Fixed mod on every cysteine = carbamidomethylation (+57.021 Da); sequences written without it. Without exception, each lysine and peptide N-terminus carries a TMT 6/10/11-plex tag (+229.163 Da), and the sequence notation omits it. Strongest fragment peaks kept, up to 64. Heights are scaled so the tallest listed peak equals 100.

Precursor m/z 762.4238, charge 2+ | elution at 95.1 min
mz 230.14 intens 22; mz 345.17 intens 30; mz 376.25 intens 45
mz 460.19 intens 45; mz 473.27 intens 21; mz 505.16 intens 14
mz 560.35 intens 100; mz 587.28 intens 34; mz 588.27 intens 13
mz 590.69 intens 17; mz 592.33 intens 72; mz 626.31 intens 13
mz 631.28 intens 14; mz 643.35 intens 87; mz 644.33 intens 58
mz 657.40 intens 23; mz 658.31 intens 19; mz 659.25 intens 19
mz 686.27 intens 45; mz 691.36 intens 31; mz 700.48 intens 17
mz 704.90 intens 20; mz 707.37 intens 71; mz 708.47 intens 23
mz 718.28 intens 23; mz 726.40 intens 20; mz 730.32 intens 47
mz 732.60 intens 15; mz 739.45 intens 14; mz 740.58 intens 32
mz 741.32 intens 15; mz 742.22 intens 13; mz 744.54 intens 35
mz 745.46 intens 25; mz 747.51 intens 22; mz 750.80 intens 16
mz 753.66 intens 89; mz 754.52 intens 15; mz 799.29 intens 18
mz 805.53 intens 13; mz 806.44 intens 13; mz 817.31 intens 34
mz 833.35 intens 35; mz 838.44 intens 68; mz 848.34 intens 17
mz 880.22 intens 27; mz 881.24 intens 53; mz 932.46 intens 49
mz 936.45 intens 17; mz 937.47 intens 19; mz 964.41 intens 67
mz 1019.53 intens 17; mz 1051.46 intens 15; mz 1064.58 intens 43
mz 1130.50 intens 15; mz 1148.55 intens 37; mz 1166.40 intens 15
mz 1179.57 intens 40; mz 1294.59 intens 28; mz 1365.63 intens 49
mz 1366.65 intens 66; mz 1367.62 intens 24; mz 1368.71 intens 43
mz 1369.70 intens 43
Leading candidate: DQNVFVSQ[+0.9840]K, probability 99%
Monoisotopic mass: 1522.8397 Da
Mass error: -4.4 ppm
Explained intensity: 33%
Bond coverage: 8 of 8
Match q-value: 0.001
Taxon: Mus musculus
Precursor neutral mass: 1522.833 Da
Order not shown by the fragments: none
Peak identities: 376.25: y1 | 505.16: y2 | 592.33: y3 | 691.36: y4 | 838.44: y5 | 937.47: y6 | 1051.46: y7 | 1179.57: y8 | 345.17: b1 | 473.27: b2 | 587.28: b3 | 686.27: b4 | 833.35: b5 | 932.46: b6 | 1019.53: b7 | 1148.55: b8 | 1130.50: b8-H2O | 753.66: prec-H2O 2+ | 588.27: b3 13C

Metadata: The sample analysed here came from Mus musculus. The proteins had been digested by trypsin. The mass spectrometer used was Orbitrap Fusion Lumos, with CID as the fragmentation method. MS2 resolution: low (0.5 m/z tolerance).